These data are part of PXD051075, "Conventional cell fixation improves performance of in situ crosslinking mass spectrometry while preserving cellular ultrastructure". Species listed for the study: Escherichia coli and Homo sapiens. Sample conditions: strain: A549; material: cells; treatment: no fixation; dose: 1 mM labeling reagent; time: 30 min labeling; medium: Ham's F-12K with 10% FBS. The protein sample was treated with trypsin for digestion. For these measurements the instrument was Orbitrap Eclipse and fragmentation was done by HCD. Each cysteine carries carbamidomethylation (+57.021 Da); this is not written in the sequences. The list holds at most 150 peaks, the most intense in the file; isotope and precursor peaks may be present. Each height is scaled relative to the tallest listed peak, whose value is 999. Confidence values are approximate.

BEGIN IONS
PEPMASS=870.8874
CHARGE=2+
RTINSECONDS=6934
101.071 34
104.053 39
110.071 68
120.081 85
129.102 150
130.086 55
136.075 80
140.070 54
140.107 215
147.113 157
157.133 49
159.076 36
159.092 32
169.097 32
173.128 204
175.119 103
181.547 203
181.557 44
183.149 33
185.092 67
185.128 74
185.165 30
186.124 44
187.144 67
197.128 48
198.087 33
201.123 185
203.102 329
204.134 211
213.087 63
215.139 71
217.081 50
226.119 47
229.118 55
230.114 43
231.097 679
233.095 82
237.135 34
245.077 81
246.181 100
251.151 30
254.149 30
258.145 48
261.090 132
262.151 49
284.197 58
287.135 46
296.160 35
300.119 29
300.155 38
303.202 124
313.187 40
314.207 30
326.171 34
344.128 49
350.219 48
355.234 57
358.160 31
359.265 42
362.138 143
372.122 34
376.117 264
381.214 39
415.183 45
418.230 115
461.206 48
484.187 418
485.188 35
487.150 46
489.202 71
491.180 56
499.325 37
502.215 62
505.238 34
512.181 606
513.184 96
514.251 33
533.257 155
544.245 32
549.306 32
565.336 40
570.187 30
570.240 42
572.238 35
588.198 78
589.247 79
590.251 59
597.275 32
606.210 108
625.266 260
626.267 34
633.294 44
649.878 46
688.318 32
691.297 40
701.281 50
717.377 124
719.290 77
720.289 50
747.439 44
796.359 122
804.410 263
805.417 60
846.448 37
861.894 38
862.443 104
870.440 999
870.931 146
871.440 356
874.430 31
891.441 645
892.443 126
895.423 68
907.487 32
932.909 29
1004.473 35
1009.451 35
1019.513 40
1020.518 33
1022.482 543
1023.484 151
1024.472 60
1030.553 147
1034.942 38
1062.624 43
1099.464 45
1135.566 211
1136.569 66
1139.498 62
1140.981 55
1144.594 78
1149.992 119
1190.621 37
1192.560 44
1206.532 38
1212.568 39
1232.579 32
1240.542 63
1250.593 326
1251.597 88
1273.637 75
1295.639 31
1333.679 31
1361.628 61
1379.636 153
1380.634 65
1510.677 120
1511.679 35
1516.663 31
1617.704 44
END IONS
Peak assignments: y1 147.113 | y2 204.134 | y3 303.202 | y4 418.230 | y5 533.257 | y6 717.377 | y7 804.410 | y8 891.441 | y9 1022.482 | y10 1135.566 | y11 1250.593 | y12 1379.636 | y13 1510.677 | b2 231.097 | b3 362.138 | b4 491.180 | b5 606.210 | b6 719.290 | y1-H2O 129.102 | y1-NH3 130.086 | y2-H2O 186.124 | y9-H2O 1004.473 | y11-H2O 1232.579 | y12-H2O 1361.628 | b2-H2O 213.087 | b3-H2O 344.128 | b5-H2O 588.198 | b6-H2O 701.281 | a2 203.102 | a6 691.297 | int DL-CO 201.123 | int ED-CO 217.081 | int DL 229.118 | int EM-CO 233.095 | int ED 245.077 | int EM 261.090 | int K(prop)D 300.155 | int EDL 358.160 | int MED 376.117 | int K(prop)DD 415.183 | int MEDL 489.202 | int SK(prop)DD 502.215 | int K(prop)DDV 514.251 | Imm-M 104.053 | b6 isotope 720.289 | y7 isotope 805.417 | y8 isotope 892.443 | y9 isotope 1023.484 | y10 isotope 1136.569 | y11 isotope 1251.597 | y12 isotope 1380.634 | y13 isotope 1511.679
Call: TEMEDLMSSK(prop)DDVGK (0.90)
Modifications: propionylation on K10
Formula: C70H117N17O30S2
Monoisotopic mass: 1739.7594 Da
Bonds covered: 13 of 14
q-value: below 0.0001
From protein: Myosin-9 (MYH9, P35579)
Residues: 1504-1518
Taxon: Homo sapiens
Neutral mass: 1739.760 Da
Order taken from the database: T1-E2